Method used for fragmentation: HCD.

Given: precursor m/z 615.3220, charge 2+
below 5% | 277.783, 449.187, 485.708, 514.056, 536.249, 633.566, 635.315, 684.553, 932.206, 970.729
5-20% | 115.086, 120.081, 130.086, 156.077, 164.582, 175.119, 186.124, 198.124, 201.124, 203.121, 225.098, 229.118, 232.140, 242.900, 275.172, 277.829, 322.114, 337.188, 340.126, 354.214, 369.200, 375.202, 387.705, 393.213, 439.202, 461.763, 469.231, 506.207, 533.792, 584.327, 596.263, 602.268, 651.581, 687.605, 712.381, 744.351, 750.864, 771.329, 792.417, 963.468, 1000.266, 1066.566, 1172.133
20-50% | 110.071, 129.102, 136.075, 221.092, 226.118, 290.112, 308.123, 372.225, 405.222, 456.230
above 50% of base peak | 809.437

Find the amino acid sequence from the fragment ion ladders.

The precursor appears at m/z 615.3220 with charge 2+; its neutral mass is 1228.629 Da.

y series, C-terminal end first, starting from the mass of water plus a proton (19.018):
y1 175.119: +156.101 = R
y2 232.140: +57.021 = G
y3 369.200: +137.060 = H
y4 456.230: +87.030 = S
y5 584.327: +128.097 = K
y6 712.381: +128.054 = Q
y7 809.437: +97.056 = P
y? 1066.566: +257.129 = a mass that would fit A + W, or E + K, or R + T
Delta (MH+ - last y): 163.07 = Y

b series, N-terminal end first, starting from the mass of a proton (1.007):
b2 221.092: +220.085 = a mass that would fit G + Y
b3 308.123: +87.031 = S

Between the cleavages of b 221.092 and y 1066.566, by the precursor mass: 57.01 = G
Between the cleavages of b 308.123 and y 809.437, by the precursor mass: 113.08 = L/I

Peptide match YGSLPQKSHGR; calc. mass 1228.631 Da. The steps do not tell L from I, so the letters chosen there are not shown by the ladders.

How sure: firm
Interpreted peaks:
175.119,y1
232.140,y2
369.200,y3
456.230,y4
584.327,y5
712.381,y6
809.437,y7
405.222,y7^2+
461.763,y8^2+
1066.566,y10
533.792,y10^2+
221.092,b2
308.123,b3
387.705,b7^2+
439.202,y4-NH3
792.417,y7-NH3
290.112,b3-H2O
198.124,int(PQ-CO)
201.124,int(SL)
225.098,int(SH)
226.118,int(PQ)
354.214,int(PQK)
110.071,imm H
136.075,imm Y